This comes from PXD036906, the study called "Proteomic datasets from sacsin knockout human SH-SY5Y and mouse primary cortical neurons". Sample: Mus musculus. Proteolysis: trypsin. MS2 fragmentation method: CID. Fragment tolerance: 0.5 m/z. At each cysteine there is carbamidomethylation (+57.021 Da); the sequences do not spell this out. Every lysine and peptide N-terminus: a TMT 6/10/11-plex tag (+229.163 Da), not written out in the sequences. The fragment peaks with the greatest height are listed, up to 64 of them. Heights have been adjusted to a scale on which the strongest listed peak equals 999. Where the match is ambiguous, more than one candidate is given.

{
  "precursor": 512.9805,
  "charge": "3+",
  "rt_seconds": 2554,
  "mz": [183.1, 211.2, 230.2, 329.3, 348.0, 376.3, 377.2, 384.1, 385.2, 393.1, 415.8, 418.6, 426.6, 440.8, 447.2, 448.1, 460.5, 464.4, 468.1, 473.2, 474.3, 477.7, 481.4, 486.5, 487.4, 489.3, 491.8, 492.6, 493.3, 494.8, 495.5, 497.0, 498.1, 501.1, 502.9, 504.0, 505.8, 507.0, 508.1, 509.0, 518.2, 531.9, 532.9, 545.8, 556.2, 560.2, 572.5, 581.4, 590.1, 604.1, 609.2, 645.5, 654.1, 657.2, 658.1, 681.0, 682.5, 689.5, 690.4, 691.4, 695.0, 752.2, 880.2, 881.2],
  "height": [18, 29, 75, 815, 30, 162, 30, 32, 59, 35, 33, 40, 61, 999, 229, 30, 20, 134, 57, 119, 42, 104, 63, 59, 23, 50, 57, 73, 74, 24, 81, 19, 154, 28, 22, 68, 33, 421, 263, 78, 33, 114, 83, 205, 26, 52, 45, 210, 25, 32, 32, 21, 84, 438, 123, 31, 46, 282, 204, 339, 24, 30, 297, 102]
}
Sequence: HSQLGQPLAK, probability 0.99
PTMs: only the fixed ones
Formula: C63[13C]8H119N17[15N]2O18
Calculated monoisotopic mass: 1535.9190 Da
Precursor mass error: +0.5 ppm
Intensity explained: 55%
Backbone bonds with an ion: 5 of 9
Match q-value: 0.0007
Protein: Nesprin-1 (Syne1, Q6ZWR6)
Order not fixed by the main ion series: H1-G5
What each peak is: 376.3 [y1], 447.2 [y2], 560.2 [y3], 657.2 [y4], 329.3 [y4++], 393.1 [y5++], 752.2 [b5], 880.2 [b6], 440.8 [b6++], 489.3 [b7++], 545.8 [b8++], 581.4 [b9++], 507.0 [prec-H2O+++], 377.2 [y1 M+1], 448.1 [y2 M+1], 658.1 [y4 M+1], 881.2 [b6 M+1]